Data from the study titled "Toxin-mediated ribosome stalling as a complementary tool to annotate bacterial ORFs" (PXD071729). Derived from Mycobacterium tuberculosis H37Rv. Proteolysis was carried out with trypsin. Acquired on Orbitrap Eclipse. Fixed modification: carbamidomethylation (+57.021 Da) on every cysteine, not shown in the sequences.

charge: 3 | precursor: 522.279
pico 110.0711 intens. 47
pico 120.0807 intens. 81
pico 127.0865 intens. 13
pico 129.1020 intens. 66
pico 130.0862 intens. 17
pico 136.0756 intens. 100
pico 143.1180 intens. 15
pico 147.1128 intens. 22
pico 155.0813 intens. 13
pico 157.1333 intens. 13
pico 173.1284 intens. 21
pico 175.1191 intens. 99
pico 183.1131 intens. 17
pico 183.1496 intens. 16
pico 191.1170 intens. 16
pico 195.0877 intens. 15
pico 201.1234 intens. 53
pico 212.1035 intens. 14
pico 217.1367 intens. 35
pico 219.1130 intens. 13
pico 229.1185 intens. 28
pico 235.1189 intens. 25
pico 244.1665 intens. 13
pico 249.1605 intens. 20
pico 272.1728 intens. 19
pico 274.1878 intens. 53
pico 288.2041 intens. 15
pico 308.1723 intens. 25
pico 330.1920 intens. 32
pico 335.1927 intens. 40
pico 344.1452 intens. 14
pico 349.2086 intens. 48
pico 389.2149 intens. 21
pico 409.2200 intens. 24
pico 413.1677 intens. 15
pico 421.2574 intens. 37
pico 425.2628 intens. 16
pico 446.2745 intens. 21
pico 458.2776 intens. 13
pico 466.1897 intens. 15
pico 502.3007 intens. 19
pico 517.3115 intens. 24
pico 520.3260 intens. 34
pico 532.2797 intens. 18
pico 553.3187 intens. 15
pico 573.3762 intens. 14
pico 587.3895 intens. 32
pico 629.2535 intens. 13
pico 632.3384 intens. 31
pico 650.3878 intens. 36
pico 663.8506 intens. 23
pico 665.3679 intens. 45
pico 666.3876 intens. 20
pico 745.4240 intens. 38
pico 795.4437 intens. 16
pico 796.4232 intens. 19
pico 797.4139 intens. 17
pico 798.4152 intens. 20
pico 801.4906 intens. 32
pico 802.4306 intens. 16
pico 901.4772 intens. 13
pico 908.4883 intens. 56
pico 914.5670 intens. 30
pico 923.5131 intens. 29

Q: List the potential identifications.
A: IDLDSLYLDDRVK
Reliability: 0.99

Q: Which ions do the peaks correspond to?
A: Y immonium 136.0756, y1-H2O 129.1020, y7 908.4883, a2 201.1234, y6 745.4240, y5 632.3384, b2 229.1185, y4 517.3115, y1 147.1128, y1-NH3 130.0862, internal DLD 344.1452

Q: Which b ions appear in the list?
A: b2.

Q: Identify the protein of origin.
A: Probable cysteine desulfurase (csd, P9WQ69), residues 161 to 173.